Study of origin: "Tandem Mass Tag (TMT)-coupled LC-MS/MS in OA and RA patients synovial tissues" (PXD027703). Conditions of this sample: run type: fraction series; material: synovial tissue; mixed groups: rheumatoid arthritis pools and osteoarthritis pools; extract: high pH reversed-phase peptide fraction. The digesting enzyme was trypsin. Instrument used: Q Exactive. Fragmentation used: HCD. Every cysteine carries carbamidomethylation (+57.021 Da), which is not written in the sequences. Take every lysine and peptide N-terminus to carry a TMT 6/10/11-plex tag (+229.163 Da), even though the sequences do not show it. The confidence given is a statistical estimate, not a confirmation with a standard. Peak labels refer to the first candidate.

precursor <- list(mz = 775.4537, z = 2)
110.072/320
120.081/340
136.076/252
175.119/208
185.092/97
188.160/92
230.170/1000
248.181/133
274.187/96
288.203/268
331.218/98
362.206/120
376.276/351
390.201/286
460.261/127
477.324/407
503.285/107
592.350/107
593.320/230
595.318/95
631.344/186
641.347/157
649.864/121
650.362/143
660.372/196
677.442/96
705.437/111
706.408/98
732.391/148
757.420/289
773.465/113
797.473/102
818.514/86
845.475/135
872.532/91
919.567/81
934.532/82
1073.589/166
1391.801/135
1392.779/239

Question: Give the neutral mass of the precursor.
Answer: 1548.893 Da, from (m/z − 1.00728) × 2.

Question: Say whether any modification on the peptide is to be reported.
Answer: No modifications to list.

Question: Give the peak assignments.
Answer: y1 = 376.28; y2 = 477.32; y3 = 592.35; y4 = 705.44; y5 = 818.51; y6 = 919.57; b1 = 390.20; b2 = 503.29; b3 = 631.34; b4 = 732.39; b5 = 845.48; b7 = 1073.59; a1 = 362.21; tag ion = 230.17

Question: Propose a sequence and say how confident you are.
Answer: CLQTLLDTK (99%)

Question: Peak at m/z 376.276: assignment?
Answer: The peak at m/z 376.276 comes from y1, that is, the last residue (K), charge 1+.

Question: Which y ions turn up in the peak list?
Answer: y1, y2, y3, y4, y5 and y6.

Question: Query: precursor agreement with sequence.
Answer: The computed m/z is 775.4548; the error is therefore -1.5 ppm.

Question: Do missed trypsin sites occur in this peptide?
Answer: Missed cleavages: none.